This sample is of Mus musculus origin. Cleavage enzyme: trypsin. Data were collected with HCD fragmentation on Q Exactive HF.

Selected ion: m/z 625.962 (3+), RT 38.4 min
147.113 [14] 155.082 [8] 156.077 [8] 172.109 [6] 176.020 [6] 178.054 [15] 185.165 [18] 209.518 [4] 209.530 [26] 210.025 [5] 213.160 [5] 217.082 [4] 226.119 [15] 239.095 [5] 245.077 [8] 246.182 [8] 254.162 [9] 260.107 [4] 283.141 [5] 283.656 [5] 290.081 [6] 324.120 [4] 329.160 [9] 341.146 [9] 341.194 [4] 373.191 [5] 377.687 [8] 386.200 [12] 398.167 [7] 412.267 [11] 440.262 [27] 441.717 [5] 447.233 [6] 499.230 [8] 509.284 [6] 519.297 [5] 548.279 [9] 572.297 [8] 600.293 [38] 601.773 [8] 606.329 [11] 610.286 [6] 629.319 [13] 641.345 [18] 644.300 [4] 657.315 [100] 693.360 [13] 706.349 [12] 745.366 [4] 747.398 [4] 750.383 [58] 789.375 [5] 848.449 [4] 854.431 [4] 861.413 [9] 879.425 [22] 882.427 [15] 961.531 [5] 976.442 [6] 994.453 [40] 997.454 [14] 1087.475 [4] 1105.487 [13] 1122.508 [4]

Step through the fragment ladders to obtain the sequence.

The precursor has m/z 625.962 and charge 3+, which gives a neutral mass of 1874.864 Da.

Reading from the C-terminal end, the y series starts at water plus a proton (19.018):
y1 147.113: +128.095 = K
y2 246.182: +99.069 = V
y4 519.297: +273.115 = a gap that fits C(+57.02) + L/I, or S + W (order open)
y5 606.329: +87.032 = S
y6 693.360: +87.031 = S
y7 750.383: +57.023 = G
y8 879.425: +129.042 = E
y9 994.453: +115.028 = D
y10 1122.508: +128.055 = Q
From the end of the y ladder to the whole peptide (MH+): 753.36 = a gap (residues unknown)

b series, read from the N-terminus, starting from a proton (1.007):
b2 254.162: +253.155 = a gap that fits P + R (order open)
b3 341.194: +87.032 = S
b4 440.262: +99.068 = V
b5 600.293: +160.031 = C(+57.02)
b6 657.315: +57.022 = G
b8 882.427: +225.112 = a gap that fits P + Q (order open)
b9 997.454: +115.027 = D

Given the precursor mass, the b ion at 657.315 and the y ion at 1122.508 break bonds that are 97.06 apart: P

Putting the steps together: [253.155 Da]SVC[Carbamidomethyl]GPQDEGSS[273.115 Da]VK. This is not a full sequence.

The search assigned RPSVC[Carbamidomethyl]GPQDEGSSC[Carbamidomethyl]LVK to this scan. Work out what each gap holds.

253.155: RP, 253.154 by calculation
273.115: C[Carbamidomethyl]L, 273.115 by calculation
Peptide mass: 1874.861 Da (calculated).

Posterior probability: 0.99
Matched peaks: 147.113: y1; 155.082: int. GP; 185.165: int. LV-CO; 213.160: int. LV; 217.082: int. DE-CO; 226.119: int. PQ; 245.077: int. DE; 246.182: y2; 254.162: b2; 260.107: int. VC[Carbamidomethyl]; 283.141: int. GPQ; 329.160: b6^2; 341.146: int. PQD; 341.194: b3; 373.191: int. C[Carbamidomethyl]LV; 377.687: b7^2; 398.167: int. GPQD; 412.267: a4; 440.262: b4; 441.717: b8^2; 499.230: b9^2; 519.297: y4; 572.297: a5; 600.293: b5; 601.773: y11-NH3^2; 606.329: y5; 610.286: y11^2; 629.319: a6; 657.315: b6; 693.360: y6; 750.383: y7; 854.431: a8; 861.413: y8-H2O; 879.425: y8; 882.427: b8; 976.442: y9-H2O; 994.453: y9; 997.454: b9; 1105.487: y10-NH3; 1122.508: y10